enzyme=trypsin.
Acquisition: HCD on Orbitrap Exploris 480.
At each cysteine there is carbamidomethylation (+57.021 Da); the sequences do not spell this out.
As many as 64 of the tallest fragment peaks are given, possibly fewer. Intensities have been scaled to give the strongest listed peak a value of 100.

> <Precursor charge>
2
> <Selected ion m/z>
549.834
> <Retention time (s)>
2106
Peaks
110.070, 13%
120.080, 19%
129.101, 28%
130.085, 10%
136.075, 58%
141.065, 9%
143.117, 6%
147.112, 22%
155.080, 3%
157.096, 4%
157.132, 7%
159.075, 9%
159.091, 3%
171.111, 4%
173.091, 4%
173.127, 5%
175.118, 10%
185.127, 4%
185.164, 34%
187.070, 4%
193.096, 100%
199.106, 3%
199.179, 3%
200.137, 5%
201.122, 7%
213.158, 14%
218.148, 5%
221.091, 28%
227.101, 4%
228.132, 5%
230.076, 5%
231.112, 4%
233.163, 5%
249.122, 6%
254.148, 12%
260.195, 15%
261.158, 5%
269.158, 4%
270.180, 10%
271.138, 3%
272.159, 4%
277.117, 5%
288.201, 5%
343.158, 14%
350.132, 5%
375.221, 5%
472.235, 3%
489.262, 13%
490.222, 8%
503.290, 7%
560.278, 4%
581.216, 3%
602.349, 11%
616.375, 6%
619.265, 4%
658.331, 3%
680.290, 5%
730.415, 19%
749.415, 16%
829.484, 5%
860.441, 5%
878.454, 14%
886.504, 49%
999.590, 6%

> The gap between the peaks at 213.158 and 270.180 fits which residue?
The spacing comes out at 57.022. That corresponds to glycine (G), residue mass 57.021.

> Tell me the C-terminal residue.
Arginine, symbol R.

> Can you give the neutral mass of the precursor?
1097.653 Da. Working: subtract the proton mass 1.00728 from the m/z, then multiply by 2.

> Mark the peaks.
175.118 [y1]; 288.201 [y2]; 503.290 [y4]; 616.375 [y5]; 730.415 [y6]; 829.484 [y7]; 886.504 [y8]; 999.590 [y9]; 213.158 [b2]; 270.180 [b3]; 185.164 [a2]; 271.138 [internal GVN]

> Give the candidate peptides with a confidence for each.
VLGVNINTLR (99%)
Further peaks fit a co-eluting peptide: GYEFINDIK [z=2] - 147.112 [y1]; 221.091 [b2]; 260.195 [y2]; 350.132 [b3]; 375.221 [y3]; 489.262 [y4]; 602.349 [y5]; 749.415 [y6]; 878.454 [y7]